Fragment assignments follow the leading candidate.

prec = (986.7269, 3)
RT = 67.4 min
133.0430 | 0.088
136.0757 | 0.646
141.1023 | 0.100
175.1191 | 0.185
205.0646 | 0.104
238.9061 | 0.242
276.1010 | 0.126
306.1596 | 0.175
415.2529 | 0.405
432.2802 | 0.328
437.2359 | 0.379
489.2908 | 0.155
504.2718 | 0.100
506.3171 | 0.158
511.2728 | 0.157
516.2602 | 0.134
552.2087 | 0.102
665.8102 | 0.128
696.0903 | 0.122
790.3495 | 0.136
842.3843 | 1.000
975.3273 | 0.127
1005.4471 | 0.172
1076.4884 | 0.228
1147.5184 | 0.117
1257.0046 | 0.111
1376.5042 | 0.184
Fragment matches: imm(C(cam)) 133.0430 | imm(Y) 136.0757 | y1 175.1191 | int. M[Oxidation]G 205.0646 | int. AM[Oxidation]G 276.1010 | y2 306.1596 | b4 516.2602 | b8 842.3843 | y7-NH3 975.3273 | b9 1005.4471 | b10 1076.4884 | b11 1147.5184 | y11 1376.5042
Candidates: {"[TMT6plex]-DGGGPGGDYAAM[Oxidation]GAC[Carbamidomethyl]PASEQGY[Phospho]EEMR": "90%"}
Chemical formula: C114[13C]4H178N32[15N]O48PS3
Precursor mass error: +2.8 ppm
Intensity explained: 56%
From protein: Receptor tyrosine-protein kinase erbB-3 (ERBB3, P21860)
Protein positions: 1268-1293
Taxon: Homo sapiens
Residues whose order the peaks leave open: D1-G4, P5-D8, M12-C15, P16-E24

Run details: Organism of origin: Homo sapiens. Sample conditions: material: epithelial cells; health: HER2-positive breast cancer; extract: phosphotyrosine immunoprecipitation and IMAC phosphopeptide enrichment. The enzyme used for digestion was trypsin. Mass spectrometer Q Exactive, fragmentation HCD.